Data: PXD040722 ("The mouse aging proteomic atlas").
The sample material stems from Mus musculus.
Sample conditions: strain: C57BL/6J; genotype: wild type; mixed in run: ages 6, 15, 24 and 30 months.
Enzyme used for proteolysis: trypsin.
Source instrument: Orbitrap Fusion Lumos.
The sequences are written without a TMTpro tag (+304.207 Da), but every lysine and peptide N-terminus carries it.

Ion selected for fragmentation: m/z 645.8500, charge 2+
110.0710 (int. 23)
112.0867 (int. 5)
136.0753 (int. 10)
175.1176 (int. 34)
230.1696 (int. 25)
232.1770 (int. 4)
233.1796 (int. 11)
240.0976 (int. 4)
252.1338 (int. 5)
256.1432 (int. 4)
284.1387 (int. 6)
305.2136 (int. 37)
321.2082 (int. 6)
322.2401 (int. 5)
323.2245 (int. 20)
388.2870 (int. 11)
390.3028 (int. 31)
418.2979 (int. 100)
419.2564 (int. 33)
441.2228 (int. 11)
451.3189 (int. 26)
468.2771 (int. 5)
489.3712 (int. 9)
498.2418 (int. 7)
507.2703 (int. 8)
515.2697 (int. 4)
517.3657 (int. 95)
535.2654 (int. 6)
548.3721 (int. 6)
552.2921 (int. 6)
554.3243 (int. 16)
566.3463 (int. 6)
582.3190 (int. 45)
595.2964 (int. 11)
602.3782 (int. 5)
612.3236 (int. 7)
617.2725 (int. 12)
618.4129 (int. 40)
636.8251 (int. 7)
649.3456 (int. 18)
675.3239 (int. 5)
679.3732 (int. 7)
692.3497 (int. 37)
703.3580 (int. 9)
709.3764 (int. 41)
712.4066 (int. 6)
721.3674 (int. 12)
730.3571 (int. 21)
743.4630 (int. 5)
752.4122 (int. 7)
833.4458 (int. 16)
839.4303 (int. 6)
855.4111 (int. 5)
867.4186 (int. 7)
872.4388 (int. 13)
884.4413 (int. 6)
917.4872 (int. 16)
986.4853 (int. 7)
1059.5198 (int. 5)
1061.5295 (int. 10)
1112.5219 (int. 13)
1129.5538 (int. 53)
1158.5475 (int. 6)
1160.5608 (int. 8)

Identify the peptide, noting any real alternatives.
NYPPGPWR (0.99)

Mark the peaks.
y_1: 175.1176
y_4: 515.2697
y_5: 612.3236
y_6: 709.3764
y_7: 872.4388
b_1: 419.2564
b_2: 582.3190
b_3: 679.3732
b_5: 833.4458
y_3-NH3: 441.2228
y_4-NH3: 498.2418
y_5-NH3: 595.2964
y_6-NH3: 692.3497
y_7-NH3: 855.4111
a_2: 554.3243
internal PPG: 252.1338
internal PPGPW: 535.2654
imm. R-NH3: 112.0867
imm. Y: 136.0753
cleaved tag: 305.2136